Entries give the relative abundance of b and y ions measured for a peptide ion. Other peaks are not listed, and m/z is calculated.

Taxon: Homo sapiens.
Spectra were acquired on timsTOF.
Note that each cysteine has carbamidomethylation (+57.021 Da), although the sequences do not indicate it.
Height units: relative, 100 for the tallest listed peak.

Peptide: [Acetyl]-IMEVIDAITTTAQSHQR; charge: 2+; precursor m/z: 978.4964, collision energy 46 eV
287.142	26	b2
416.185	65	b3
515.253	19	b4
655.327	70	y5
726.364	100	y6
743.364	24	b6
814.401	43	b7
827.412	50	y7
928.460	53	y8
1029.507	35	y9
1142.591	40	y10
1213.628	34	y11
1328.655	23	y12
1441.739	44	y13

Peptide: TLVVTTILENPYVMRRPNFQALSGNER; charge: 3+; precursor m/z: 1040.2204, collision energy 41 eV
215.139	43	b2
314.207	29	b3
514.324	18	b5
615.371	18	b6
969.492	100	y16²⁺
1303.169	26	y22²⁺
1403.227	18	y24²⁺
1452.761	28	y25²⁺

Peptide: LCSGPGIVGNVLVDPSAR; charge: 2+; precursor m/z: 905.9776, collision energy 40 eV
274.122	56	b2
418.175	58	b4
430.241	100	y4
545.268	67	y5
572.250	39	b6
644.336	74	y6
685.334	61	b7
757.420	26	y7
784.402	66	b8
841.424	34	b9
856.489	26	y8
955.467	24	b10
970.532	88	y9
1027.553	54	y10
1054.535	24	b11
1126.621	38	y11
1167.619	64	b12
1239.706	19	y12
1266.688	34	b13
1381.714	22	b14
1393.780	26	y14
1537.833	22	y16

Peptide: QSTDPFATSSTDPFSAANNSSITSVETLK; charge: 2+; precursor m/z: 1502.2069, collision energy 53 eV
361.245	90	y3
490.287	67	y4
589.356	97	y5
676.388	79	y6
747.331	82	b7
777.435	69	y7
848.378	90	b8
890.519	76	y8
935.411	64	b9
977.551	61	y9
1238.517	62	b12
1292.669	100	y12
1363.706	55	y13
1434.743	39	y14
1521.776	33	y15